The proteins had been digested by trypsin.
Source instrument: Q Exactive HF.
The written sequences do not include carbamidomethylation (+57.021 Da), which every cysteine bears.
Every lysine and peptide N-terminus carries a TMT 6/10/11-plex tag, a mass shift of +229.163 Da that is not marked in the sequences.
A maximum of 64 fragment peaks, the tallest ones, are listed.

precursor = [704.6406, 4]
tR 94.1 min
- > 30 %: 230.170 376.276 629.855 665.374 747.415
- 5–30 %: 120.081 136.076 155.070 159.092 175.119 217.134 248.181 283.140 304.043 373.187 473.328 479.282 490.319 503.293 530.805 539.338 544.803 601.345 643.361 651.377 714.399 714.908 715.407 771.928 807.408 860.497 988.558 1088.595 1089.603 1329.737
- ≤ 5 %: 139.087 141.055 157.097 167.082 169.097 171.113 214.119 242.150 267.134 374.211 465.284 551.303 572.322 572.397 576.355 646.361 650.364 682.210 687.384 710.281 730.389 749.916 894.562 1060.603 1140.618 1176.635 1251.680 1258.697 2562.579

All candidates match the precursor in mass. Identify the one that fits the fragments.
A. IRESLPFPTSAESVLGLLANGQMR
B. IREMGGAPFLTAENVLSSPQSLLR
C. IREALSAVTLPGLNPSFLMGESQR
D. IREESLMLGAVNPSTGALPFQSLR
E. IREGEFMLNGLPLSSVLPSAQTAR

Pick D, IREESLMLGAVNPSTGALPFQSLR.

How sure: 0.99
Annotation:
* 175.119 = y1
* 503.293 = y4
* 650.364 = y5
* 747.415 = y6
* 374.211 = y6 2+
* 860.497 = y7
* 988.558 = y9
* 1089.603 = y10
* 1176.635 = y11
* 479.282 = b6 2+
* 1088.595 = b7
* 544.803 = b7 2+
* 601.345 = b8 2+
* 1258.697 = b9
* 629.855 = b9 2+
* 1329.737 = b10
* 665.374 = b10 2+
* 714.908 = b11 2+
* 771.928 = b12 2+
* 730.389 = y6-NH3
* 1060.603 = a7
* 171.113 = internal-LG
* 214.119 = internal-VN
* 242.150 = internal-LGA
* 373.187 = internal-PFQ
* 120.081 = imm F
* 230.170 = tag ion
* 715.407 = b11 2+ iso1